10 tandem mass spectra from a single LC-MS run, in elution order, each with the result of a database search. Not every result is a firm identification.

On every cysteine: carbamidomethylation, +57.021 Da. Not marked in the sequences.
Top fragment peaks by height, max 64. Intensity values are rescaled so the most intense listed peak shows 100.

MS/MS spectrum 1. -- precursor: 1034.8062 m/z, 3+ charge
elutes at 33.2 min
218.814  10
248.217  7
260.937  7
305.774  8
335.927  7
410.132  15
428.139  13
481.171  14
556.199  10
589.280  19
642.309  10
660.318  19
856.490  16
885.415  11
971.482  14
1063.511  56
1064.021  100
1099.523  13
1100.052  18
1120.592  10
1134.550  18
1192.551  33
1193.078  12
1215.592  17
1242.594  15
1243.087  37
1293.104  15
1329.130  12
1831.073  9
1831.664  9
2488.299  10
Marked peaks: 1064.021 (y21++ isotope) | 1063.511 (y21++) | 1243.087 (y25++ isotope) | 660.318 (y6+) | 589.280 (y5+) | 1134.550 (y23++) | 1215.592 (y12+) | 1242.594 (y25++) | 1293.104 (y26++) | 428.139 (b5-H2O+) | 885.415 (y17++) | 642.309 (y6-H2O+)
Top candidate: EGDGSATTDAAPATSPKAEEPSKAGDAPSEEK via the M+1 peak, 90%
Modified residues: none
Explained intensity: 58%
Order not fixed by the main ion series: E1-A6, T8-D9, P12-S15, P16-E20, P21-D26, P28-K32

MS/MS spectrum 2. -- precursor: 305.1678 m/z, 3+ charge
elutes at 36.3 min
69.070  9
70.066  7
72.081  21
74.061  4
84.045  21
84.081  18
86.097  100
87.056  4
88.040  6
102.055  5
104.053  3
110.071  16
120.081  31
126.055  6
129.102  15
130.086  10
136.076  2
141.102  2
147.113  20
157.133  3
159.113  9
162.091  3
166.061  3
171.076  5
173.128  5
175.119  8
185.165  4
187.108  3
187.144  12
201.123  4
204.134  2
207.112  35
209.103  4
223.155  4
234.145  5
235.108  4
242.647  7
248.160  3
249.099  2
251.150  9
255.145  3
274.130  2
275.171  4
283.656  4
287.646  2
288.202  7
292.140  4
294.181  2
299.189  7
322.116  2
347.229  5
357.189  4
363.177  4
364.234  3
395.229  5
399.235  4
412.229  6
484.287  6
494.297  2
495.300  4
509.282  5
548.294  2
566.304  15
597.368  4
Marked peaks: 86.097 (L/I immonium) | 207.112 (internal-SF-CO) | 120.081 (F immonium) | 147.113 (y1+) | 84.081 (K-NH3 immonium) | 110.071 (H immonium) | 566.304 (y6+) | 129.102 (y1-H2O+) | 130.086 (y1-NH3+) | 70.066 (P immonium) | 412.229 (y4+) | 509.282 (y5+) | 173.128 (a2+) | 292.140 (internal-GPH) | 363.177 (internal-GPHA) | 209.103 (internal-HA) | 275.171 (y3+) | 235.108 (internal-SF) | 357.189 (y7++) | 201.123 (b2+) | 283.656 (y6++) | 74.061 (y1++) | 255.145 (y5++) | 187.108 (y2-NH3+) | 204.134 (y2+)
Top candidate: ISFGPHAGK, 99%
Modified residues: none
Explained intensity: 60%
Cleavage: one end was not made by the enzyme
Order not fixed by the main ion series: I1-S2

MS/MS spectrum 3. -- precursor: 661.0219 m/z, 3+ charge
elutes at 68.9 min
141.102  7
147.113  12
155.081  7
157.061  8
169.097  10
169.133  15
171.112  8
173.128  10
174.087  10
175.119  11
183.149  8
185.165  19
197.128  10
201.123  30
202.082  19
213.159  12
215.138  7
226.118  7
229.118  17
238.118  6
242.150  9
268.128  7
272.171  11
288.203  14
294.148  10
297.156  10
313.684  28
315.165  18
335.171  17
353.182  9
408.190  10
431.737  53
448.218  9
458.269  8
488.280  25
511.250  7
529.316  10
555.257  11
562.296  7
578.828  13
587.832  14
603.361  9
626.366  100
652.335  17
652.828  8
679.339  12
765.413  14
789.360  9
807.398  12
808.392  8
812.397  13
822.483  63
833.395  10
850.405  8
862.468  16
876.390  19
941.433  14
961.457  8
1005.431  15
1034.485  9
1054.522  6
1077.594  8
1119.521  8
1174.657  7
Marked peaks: 626.366 (y6+) | 822.483 (y8+) | 313.684 (y6++) | 587.832 (y12++) | 578.828 (y12-H2O++) | 807.398 (b10+) | 272.171 (y2+) | 175.119 (y1+) | 353.182 (internal-PGPT) | 458.269 (y4+) | 1077.594 (y11+) | 1174.657 (y12+) | 511.250 (internal-PSTGPA) | 226.118 (b3+)
Top candidate: GAPSTGPAPAPGPTPVPASVPR, 90%
Modified residues: none
Explained intensity: 32%
Order not fixed by the main ion series: G1-P3, S4-A10, G12-T14, P15-V16, P17-A18, S19-V20

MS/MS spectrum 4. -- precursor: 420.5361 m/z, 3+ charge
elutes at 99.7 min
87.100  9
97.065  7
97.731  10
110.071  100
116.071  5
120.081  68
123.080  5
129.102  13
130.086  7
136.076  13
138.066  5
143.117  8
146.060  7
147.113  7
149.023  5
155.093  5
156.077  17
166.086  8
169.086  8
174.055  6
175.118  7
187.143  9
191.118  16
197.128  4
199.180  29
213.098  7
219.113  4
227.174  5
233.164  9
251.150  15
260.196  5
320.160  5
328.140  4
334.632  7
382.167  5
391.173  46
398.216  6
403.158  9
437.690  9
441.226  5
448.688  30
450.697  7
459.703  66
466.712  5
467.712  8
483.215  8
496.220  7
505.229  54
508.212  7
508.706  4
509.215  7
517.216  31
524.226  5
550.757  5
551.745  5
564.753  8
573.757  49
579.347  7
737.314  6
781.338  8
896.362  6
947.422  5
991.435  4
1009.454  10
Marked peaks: no assignments
Top candidate: not identified

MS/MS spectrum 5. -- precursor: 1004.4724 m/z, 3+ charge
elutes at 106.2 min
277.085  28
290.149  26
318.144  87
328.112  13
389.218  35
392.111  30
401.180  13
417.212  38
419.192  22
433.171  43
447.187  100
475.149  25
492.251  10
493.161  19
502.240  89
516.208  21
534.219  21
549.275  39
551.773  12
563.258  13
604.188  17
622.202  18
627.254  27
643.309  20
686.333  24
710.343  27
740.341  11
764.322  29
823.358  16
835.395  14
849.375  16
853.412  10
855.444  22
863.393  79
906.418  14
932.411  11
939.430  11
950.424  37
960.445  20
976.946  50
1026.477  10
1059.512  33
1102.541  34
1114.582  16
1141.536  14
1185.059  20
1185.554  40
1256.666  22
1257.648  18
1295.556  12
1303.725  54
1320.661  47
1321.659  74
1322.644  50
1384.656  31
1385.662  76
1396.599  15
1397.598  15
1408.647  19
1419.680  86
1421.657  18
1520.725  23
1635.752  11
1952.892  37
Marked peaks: 447.187 (internal-PGYE) | 502.240 (y9++) | 318.144 (internal-PGY) | 1419.680 (y13+) | 976.946 (y18++) | 433.171 (internal-PGYD) | 1185.554 (y22++ isotope) | 549.275 (y5+) | 417.212 (internal-VPGY) | 1952.892 (y18+) | 1102.541 (y10+) | 1059.512 (b10+) | 710.343 (y13++) | 686.333 (y6+) | 1520.725 (y14+) | 419.192 (internal-TPGY) | 534.219 (internal-PGYDT) | 1185.059 (y22++) | 643.309 (b6+) | 960.445 (b9+) | 906.418 (y8+) | 551.773 (y10++) | 1635.752 (y15+) | 1026.477 (y19++) | 492.251 (y4+)
Top candidate: PVPGYEPGYVPGYDTPGYVPGYHGPGYR, 90%
Modified residues: none
Explained intensity: 47%
Order not fixed by the main ion series: P1-E6, P7-Y9, P11-Y13, P16-Y18, G21-Y22, P25-R28

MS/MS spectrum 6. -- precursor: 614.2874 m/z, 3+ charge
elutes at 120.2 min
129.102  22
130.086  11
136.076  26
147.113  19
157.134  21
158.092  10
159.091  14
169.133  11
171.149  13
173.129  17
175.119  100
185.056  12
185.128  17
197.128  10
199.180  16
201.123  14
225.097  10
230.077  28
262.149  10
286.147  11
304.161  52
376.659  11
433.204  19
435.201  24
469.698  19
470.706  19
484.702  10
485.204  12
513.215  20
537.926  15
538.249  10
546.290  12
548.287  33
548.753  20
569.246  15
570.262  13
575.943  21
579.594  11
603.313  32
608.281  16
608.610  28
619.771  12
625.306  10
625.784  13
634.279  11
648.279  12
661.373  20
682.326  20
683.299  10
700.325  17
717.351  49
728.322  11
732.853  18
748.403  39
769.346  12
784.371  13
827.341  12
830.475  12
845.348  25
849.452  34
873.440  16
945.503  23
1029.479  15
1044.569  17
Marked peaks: 175.119 (y1+) | 304.161 (y2+) | 717.351 (y6+) | 603.313 (y5+) | 230.077 (b2+) | 608.610 (p-NH3+++) | 575.943 (y15+++) | 682.326 (y12++) | 433.204 (y3+) | 732.853 (y13++) | 700.325 (y6-NH3+) | 873.440 (y8+) | 608.281 (p-H2O+++) | 537.926 (y14+++) | 569.246 (y10++) | 625.784 (y11++) | 546.290 (y4+) | 286.147 (y2-H2O+) | 158.092 (y1-NH3+)
Top candidate: DNFTLIPEGVNGIEER with a potassium ion in place of a proton (+37.956 Da) (unlocalised), 90%

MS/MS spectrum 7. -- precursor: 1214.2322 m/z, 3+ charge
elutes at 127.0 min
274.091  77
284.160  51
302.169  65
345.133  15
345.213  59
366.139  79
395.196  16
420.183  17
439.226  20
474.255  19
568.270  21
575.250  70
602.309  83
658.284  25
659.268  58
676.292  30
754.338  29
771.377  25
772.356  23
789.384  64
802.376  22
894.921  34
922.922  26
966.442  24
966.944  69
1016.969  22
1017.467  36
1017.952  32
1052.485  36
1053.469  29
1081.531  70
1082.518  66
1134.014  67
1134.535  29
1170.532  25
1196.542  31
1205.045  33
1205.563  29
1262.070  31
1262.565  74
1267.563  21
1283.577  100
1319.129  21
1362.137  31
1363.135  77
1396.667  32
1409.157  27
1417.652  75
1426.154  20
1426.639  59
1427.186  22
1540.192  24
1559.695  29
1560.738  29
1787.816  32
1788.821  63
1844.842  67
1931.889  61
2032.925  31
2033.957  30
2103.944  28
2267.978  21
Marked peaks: 1283.577 (y12+) | 602.309 (y6+) | 1417.652 (y27-H2O++) | 1262.565 (y24++) | 1081.531 (y10+) | 1134.014 (y21++) | 1844.842 (y17+) | 302.169 (b3+) | 789.384 (b7+) | 1788.821 (y16+ isotope) | 1931.889 (y18+) | 1426.639 (y27++) | 345.213 (y3+) | 659.268 (b6-NH3+) | 284.160 (b3-H2O+) | 1052.485 (y20++) | 1017.467 (y19++ isotope) | 1205.045 (y23++) | 1787.816 (y16+) | 1396.667 (y13+) | 2032.925 (y19+) | 1196.542 (y11+) | 676.292 (b6+) | 2103.944 (y20+) | 922.922 (y17++) | 658.284 (b6-H2O+) | 771.377 (b7-H2O+) | 1540.192 (y29++) | 966.442 (y18++) | 772.356 (b7-NH3+) | 1016.969 (y19++) | 1319.129 (y25++) | 474.255 (y4+)
Top candidate: TLSMENIQSLN(deam)AAYATSGPMYLSDHENVGAETPK, 40% / TLSMENIQSLNAAYATSGPMYLSDHENVGAETPK via the M+1 peak, 35% / TLSMENIQ(deam)SLNAAYATSGPMYLSDHENVGAETPK, 20%

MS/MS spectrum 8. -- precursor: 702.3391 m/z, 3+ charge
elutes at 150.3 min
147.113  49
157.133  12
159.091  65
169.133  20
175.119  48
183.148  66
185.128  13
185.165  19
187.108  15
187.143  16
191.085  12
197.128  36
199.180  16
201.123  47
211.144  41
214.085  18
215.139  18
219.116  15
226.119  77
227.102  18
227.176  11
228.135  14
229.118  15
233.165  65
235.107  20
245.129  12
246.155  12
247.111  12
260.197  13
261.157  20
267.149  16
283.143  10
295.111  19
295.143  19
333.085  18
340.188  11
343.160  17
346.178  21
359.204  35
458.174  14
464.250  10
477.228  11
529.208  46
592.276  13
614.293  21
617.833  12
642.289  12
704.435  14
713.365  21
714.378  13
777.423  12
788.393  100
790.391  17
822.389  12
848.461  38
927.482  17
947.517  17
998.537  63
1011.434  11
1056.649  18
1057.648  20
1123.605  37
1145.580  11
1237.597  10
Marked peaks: 788.393 (y7+) | 998.537 (y9+) | 147.113 (y1+) | 346.178 (y6++) | 295.111 (b2+) | 458.174 (b3+) | 260.197 (y2+) | 592.276 (y5+)
Top candidate: FM(ox)YFEFPQPLPVCGDIK via the M+1 peak, 99%
Modified residues: oxidation on M2
Explained intensity: 19%
Order not fixed by the main ion series: F1-M2, F4-Q8, P9-L10, C13-D15

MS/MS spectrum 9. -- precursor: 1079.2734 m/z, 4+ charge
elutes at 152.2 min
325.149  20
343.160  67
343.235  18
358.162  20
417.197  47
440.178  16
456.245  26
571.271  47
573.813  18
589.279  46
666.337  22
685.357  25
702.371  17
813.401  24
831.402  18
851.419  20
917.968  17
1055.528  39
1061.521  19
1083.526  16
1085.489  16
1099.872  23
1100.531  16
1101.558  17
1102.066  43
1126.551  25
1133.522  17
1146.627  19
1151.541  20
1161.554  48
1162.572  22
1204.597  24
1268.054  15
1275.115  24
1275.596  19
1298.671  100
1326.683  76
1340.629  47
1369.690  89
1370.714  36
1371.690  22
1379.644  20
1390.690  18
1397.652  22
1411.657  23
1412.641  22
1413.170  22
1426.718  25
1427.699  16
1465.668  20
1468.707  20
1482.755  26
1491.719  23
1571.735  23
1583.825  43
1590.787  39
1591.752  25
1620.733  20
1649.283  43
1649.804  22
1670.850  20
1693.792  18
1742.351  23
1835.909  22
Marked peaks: 1298.671 (y11+) | 1369.690 (y12+) | 1326.683 (y23++) | 343.160 (b4-H2O+) | 417.197 (internal-TSLD) | 571.271 (b6-H2O+) | 589.279 (b6+) | 1649.283 (y29++) | 1583.825 (y14+) | 1482.755 (y26-NH3++) | 456.245 (b5-H2O+) | 685.357 (y12++) | 1426.718 (y25++) | 1591.752 (y28++) | 813.401 (b8-H2O+) | 1742.351 (y30++) | 1099.872 (y29+++) | 358.162 (internal-DLE) | 1670.850 (y15+) | 1061.521 (y28+++) | 831.402 (b8+) | 343.235 (y3+) | 702.371 (b7+)
Top candidate: TATSLDLEWDNSEAEAQ(deam)EYKVVYSTLAGEQYHEVLVPK, 45% / TATSLDLEWDN(deam)SEAEAQEYKVVYSTLAGEQYHEVLVPK, 20% / TATSLDLEWDNSEAEAQEYKVVYSTLAGEQYHEVLVPK via the M+1 peak, 10%

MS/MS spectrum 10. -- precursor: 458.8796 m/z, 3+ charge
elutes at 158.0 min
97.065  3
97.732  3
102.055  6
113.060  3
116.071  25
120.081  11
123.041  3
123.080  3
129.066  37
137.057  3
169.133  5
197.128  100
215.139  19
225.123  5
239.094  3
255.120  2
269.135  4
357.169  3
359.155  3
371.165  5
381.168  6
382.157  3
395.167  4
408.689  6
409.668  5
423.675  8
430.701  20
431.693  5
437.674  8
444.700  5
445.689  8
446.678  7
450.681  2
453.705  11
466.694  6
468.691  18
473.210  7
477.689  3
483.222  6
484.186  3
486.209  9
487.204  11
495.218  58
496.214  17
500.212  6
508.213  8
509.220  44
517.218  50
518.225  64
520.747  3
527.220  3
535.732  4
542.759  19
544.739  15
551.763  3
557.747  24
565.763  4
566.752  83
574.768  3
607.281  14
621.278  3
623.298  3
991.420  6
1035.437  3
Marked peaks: no assignments
Top candidate: no confident match

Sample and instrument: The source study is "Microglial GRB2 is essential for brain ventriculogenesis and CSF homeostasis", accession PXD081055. organism=Mus musculus. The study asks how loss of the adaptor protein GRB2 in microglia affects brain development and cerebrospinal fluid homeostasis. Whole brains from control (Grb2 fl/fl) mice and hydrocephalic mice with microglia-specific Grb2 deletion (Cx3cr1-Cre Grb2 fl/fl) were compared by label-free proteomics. Whole brain lysed in RIPA, reduced, alkylated, chloroform/methanol precipitated, LysC/trypsin digested, C18 desalted; nanoLC (nanoACQUITY C18, 180 min gradient) on Q Exactive Plus, data-dependent top-20 HCD, label-free quantification. Conditions of this sample: material: whole brain; genotype: wild type (Grb2 fl/fl control). Protein cleavage by trypsin. For these measurements the instrument was Q Exactive Plus and fragmentation was done by HCD.